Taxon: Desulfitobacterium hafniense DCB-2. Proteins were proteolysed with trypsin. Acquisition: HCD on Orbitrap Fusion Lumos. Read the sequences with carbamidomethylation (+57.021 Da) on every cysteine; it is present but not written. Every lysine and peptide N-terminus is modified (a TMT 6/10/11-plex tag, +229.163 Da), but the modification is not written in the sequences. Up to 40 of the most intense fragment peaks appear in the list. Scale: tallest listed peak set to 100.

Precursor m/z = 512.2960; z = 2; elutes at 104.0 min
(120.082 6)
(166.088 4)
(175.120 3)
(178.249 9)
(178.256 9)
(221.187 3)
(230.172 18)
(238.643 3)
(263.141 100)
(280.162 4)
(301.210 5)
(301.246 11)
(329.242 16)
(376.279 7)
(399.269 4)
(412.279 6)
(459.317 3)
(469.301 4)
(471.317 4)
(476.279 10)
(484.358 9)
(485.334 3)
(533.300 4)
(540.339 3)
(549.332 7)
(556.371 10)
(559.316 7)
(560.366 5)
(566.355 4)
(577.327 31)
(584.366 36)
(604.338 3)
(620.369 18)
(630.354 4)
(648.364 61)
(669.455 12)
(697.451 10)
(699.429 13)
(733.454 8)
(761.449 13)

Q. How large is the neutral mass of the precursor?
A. Take the m/z, subtract 1.00728, multiply what remains by 2, and you get 1022.577 Da.

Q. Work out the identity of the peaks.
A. 166.088 is y(1) +F | 263.141 is y(2) +P | 329.242 is b(1) +V | 476.279 is b(2) +M[Oxidation] | 577.327 is b(3) +T | 648.364 is b(4) +A | 761.449 is b(5) +I | 412.279 is b(2)-64 | 559.316 is b(3)-18 | 584.366 is b(4)-64 | 630.354 is b(4)-18 | 697.451 is b(5)-64 | 301.246 is a(1) | 549.332 is a(3) | 620.369 is a(4) | 733.454 is a(5) | 120.082 is immonium F | 230.172 is cleaved tag

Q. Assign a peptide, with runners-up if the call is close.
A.
1. VM[Oxidation]TAIPF (prob. 0.99)

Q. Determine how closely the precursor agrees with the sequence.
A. That is an error of +9.9 ppm, since the calculated m/z is 512.2909.

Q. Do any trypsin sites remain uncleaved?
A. Missed cleavages: none.

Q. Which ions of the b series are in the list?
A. b1, b2, b3, b4 and b5.

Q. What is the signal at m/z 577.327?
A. m/z 577.327 represents b(3), namely the first 3 residues (VMT), charge 1+.